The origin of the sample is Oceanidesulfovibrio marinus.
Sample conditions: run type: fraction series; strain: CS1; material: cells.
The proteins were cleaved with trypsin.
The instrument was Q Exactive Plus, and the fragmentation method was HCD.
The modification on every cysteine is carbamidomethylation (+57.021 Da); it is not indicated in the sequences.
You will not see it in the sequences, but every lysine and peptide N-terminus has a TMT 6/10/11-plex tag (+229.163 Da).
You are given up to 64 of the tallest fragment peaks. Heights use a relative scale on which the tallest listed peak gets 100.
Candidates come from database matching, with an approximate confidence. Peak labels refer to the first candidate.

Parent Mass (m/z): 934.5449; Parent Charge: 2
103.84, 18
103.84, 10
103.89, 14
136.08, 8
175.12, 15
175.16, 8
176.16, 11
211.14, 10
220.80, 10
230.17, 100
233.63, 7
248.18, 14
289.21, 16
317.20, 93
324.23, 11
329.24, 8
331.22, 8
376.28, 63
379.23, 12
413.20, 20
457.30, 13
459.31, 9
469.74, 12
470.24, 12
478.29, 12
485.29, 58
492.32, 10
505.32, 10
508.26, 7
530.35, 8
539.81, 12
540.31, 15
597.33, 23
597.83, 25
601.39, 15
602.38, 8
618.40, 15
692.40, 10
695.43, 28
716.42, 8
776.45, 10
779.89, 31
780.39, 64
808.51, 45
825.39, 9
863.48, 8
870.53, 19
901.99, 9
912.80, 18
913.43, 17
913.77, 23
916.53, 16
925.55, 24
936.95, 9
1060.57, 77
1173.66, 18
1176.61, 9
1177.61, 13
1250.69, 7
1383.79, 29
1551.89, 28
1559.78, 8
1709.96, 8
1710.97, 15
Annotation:
- y1, 376.28
- y2, 505.32
- y3, 618.40
- y7, 1060.57
- y8, 1173.66
- y10, 1383.79
- y10^2+, 692.40
- y12, 1551.89
- y12^2+, 776.45
- b1, 317.20
- b3, 485.29
- b5, 695.43
- b6, 808.51
- b10, 1250.69
- a1, 289.21
- a3, 457.30
- internal PI, 211.14
- internal PIL, 324.23
- internal PAPI, 379.23
- internal PAPIL, 492.32
- tag ion, 230.17
Hits: {"SPAPILPESELEK": "99%"}
Mods: only the fixed ones | Elemental formula: C79[13C]8H144N16[15N]2O26 | Mass error: +2.4 ppm | Cleavages seen: 7 of 12 | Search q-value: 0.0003 | Protein match: Phosphoribosylamine--glycine ligase (purD, A0ABX6NHR4) | Location: 232-244 | Organism: Oceanidesulfovibrio marinus | Termini: one end was not made by the enzyme | Stretches of unproven order: P2-A3, P4-I5, P7-E10